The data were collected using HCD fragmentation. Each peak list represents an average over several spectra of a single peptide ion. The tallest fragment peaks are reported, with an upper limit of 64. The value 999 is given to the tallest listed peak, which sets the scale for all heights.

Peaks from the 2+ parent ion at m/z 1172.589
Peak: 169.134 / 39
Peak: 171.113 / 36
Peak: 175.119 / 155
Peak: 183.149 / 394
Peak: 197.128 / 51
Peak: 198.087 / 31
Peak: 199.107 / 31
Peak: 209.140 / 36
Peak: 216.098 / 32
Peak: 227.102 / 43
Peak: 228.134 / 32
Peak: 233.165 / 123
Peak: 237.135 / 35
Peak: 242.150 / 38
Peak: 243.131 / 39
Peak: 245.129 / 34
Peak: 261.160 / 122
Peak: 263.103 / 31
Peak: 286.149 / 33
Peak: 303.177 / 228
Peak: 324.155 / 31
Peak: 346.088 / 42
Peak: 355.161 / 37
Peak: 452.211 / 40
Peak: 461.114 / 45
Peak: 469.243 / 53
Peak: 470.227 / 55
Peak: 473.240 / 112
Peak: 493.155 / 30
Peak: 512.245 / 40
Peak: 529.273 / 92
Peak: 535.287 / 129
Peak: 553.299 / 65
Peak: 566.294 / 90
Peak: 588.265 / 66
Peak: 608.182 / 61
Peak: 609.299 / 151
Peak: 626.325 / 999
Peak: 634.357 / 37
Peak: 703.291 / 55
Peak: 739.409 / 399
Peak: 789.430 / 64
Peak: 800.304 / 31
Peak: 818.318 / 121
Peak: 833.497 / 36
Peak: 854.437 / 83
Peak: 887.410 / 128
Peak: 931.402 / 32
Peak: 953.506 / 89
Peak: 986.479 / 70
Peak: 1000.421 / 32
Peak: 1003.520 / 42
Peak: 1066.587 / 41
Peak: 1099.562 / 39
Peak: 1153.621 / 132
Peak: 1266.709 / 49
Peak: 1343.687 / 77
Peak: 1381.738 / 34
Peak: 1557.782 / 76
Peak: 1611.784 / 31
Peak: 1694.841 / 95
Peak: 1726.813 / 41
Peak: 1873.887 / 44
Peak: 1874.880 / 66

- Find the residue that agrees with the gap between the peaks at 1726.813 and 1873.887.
  Here the gap is 147.074, a match for phenylalanine (F) with its residue mass of 147.068.

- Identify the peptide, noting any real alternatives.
  1. LFPIFDDDDISIVDIPPEQR (confidence 0.99)

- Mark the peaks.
  175.119: y1
199.107: int(PE-CO)
227.102: int(PE)
233.165: a2
245.129: int(FP)
261.160: b2
263.103: int(FD)
286.149: y2-NH3
303.177: y2
324.155: int(PPE)
346.088: int(DDD)
355.161: int(PEQ)
452.211: int(PPEQ)
461.114: int(DDDD)
473.240: int(PIFD)
493.155: int(FDDD)
512.245: y4-NH3
529.273: y4
588.265: int(PIFDD)
609.299: y5-NH3
626.325: y5
703.291: int(PIFDDD)
739.409: y6
854.437: y7
953.506: y8
1066.587: y9
1153.621: y10
1266.709: y11
1381.738: y12
1611.784: y14
1726.813: y15
1873.887: y16
1874.880: y16 isotope

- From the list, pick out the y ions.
  y1, y2, y4, y5, y6, y7, y8, y9, y10, y11, y12, y14, y15 and y16.

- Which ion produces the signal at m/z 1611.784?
  The identity of the m/z 1611.784 peak is y14: the last 14 residues (DDDISIVDIPPEQR), charge 1+.

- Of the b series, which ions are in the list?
  b2.